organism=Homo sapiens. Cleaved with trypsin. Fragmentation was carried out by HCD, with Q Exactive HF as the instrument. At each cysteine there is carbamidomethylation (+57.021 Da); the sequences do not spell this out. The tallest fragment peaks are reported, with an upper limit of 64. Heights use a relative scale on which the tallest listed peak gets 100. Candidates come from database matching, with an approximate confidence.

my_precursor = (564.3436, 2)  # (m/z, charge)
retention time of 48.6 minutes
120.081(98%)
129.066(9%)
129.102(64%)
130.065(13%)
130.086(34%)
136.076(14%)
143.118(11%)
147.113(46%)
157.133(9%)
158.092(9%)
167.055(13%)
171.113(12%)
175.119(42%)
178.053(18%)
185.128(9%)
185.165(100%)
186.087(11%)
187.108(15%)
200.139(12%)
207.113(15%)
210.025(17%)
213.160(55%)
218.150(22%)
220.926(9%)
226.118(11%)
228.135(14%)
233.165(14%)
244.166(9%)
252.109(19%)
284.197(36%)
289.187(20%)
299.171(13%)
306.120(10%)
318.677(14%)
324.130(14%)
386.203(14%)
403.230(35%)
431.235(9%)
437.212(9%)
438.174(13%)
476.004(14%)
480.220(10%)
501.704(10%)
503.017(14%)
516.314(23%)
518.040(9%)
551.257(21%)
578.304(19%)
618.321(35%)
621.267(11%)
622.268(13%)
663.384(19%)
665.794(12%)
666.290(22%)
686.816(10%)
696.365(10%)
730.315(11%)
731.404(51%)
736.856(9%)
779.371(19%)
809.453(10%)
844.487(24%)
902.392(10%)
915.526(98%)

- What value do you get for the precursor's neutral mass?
  1126.673 Da, obtained as 2 × (m/z − 1.00728).

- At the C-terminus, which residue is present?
  It is arginine (R).

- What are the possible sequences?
  LVALLNTLDR (0.99)

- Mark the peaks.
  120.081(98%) ?
129.066(9%) ?
129.102(64%) ?
130.065(13%) ?
130.086(34%) ?
136.076(14%) ?
143.118(11%) ?
147.113(46%) ?
157.133(9%) ?
158.092(9%) y1-NH3
167.055(13%) ?
171.113(12%) ?
175.119(42%) y1
178.053(18%) ?
185.128(9%) ?
185.165(100%) a2
186.087(11%) ?
187.108(15%) ?
200.139(12%) ?
207.113(15%) ?
210.025(17%) ?
213.160(55%) b2
218.150(22%) ?
220.926(9%) ?
226.118(11%) ?
228.135(14%) ?
233.165(14%) ?
244.166(9%) ?
252.109(19%) ?
284.197(36%) b3
289.187(20%) ?
299.171(13%) ?
306.120(10%) ?
318.677(14%) ?
324.130(14%) ?
386.203(14%) y3-NH3
403.230(35%) y3
431.235(9%) ?
437.212(9%) ?
438.174(13%) ?
476.004(14%) ?
480.220(10%) ?
501.704(10%) ?
503.017(14%) ?
516.314(23%) ?
518.040(9%) ?
551.257(21%) ?
578.304(19%) ?
618.321(35%) y5
621.267(11%) ?
622.268(13%) ?
663.384(19%) ?
665.794(12%) ?
666.290(22%) ?
686.816(10%) ?
696.365(10%) ?
730.315(11%) ?
731.404(51%) y6
736.856(9%) ?
779.371(19%) ?
809.453(10%) ?
844.487(24%) y7
902.392(10%) ?
915.526(98%) y8